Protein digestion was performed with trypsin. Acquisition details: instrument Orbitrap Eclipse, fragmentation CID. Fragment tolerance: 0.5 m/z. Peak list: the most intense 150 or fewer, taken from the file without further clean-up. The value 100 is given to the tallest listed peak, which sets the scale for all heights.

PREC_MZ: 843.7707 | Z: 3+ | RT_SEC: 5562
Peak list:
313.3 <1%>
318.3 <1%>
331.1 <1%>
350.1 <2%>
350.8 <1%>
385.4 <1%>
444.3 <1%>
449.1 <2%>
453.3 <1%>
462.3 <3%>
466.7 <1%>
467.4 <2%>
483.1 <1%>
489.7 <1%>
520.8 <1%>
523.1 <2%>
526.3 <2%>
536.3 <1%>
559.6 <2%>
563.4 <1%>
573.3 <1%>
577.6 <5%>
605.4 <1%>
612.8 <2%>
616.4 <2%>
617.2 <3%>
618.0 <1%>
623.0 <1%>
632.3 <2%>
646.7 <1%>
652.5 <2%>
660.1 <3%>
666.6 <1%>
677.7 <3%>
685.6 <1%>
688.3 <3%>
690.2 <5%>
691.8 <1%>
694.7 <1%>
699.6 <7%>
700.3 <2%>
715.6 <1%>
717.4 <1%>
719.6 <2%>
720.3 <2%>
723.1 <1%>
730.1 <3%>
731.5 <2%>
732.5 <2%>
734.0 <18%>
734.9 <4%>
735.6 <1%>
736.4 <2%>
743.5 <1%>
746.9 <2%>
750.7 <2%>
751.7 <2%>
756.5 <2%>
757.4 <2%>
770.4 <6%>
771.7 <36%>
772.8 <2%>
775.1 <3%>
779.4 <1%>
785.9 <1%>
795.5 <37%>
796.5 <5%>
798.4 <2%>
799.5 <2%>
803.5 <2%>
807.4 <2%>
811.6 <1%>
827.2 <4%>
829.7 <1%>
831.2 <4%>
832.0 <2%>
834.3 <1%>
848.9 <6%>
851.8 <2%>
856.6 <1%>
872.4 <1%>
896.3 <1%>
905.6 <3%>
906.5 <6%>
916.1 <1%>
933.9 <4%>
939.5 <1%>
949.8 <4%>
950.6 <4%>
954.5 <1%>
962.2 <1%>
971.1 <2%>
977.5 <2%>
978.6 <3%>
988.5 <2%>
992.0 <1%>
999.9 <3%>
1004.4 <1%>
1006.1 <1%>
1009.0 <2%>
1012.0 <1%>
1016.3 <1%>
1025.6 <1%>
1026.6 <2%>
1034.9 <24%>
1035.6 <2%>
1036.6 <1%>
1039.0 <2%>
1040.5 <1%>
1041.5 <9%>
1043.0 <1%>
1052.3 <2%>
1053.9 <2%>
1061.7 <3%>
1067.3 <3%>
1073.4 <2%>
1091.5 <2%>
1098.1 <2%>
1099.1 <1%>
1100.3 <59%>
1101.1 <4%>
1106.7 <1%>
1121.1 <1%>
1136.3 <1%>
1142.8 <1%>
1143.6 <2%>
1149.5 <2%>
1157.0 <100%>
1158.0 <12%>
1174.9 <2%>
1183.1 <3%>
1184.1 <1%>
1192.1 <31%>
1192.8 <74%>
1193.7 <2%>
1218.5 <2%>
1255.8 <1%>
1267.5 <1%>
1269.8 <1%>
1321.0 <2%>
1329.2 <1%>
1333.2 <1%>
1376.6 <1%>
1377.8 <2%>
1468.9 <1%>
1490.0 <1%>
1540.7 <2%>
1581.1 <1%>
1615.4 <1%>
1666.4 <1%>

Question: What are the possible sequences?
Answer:
1. [TMTpro]-SHGLPPFLAEDAGVDSGLMIAQ (confidence 99%)

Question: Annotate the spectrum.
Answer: 1157.0 (b20++), 1100.3 (b19++), 1192.1 (b21++), 1034.9 (b18++), 734.0 (b19+++), 699.6 (b4), 577.6 (b8++), 949.8 (b16++), 462.3 (y4), 1061.7 (y11), 677.7 (b10++)

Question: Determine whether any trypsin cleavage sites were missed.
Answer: Zero missed sites.

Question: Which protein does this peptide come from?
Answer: Histidine ammonia-lyase (hutH, A0A5P2APD9), residues 369 to 390.